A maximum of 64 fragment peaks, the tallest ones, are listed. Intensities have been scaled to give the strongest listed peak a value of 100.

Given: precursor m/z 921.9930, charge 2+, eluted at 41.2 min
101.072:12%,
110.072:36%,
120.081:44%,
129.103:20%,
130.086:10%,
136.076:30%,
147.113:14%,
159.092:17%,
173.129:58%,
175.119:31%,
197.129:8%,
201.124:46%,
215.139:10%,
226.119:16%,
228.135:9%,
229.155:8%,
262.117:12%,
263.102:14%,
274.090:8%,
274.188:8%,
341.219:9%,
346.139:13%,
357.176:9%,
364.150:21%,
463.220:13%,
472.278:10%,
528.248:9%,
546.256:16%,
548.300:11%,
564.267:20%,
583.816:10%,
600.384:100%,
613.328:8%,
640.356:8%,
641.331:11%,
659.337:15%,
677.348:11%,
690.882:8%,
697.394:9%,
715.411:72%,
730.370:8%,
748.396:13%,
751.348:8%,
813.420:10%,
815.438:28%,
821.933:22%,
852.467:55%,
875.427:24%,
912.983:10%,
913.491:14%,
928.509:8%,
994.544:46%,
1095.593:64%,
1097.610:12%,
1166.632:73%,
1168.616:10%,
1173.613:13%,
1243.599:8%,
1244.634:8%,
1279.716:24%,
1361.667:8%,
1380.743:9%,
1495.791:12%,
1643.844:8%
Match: TVFDTLATAAHN[Deamidated]GVAVVR [confident]
PTMs: deamidation on N12
Chemical formula: C81H131N23O26
Theoretical neutral mass: 1841.9636 Da
Error: +4.3 ppm
Share of listed intensity explained: 73%
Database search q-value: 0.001
Observed mass: 1841.971 Da
What each peak is: 600.384 (y6); 1166.632 (y12); 715.411 (y7); 1095.593 (y11); 173.129 (a2); 852.467 (y8); 201.124 (b2); 994.544 (y10); 120.081 (imm(F)); 110.072 (imm(H)); 175.119 (y1); 1279.716 (y13); 821.933 (y16++); 364.150 (int. FDT); 564.267 (b5); 546.256 (b5-H2O); 659.337 (b6-H2O); 913.491 (parent-H2O++ 13C); 263.102 (int. FD); 346.139 (int. FDT-H2O); 463.220 (b4); 748.396 (b7); 1495.791 (y15); 548.300 (y11++); 677.348 (b6); 215.139 (int. TL); 813.420 (y16-NH3++); 583.816 (y12++); 912.983 (parent-H2O++); 228.135 (int. GVA); 690.882 (y14++); 274.188 (y2); 1243.599 (b12); 640.356 (y13++); 197.129 (int. TL-H2O)

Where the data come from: Enzymatic digestion was performed using trypsin. The spectra were recorded on Q Exactive.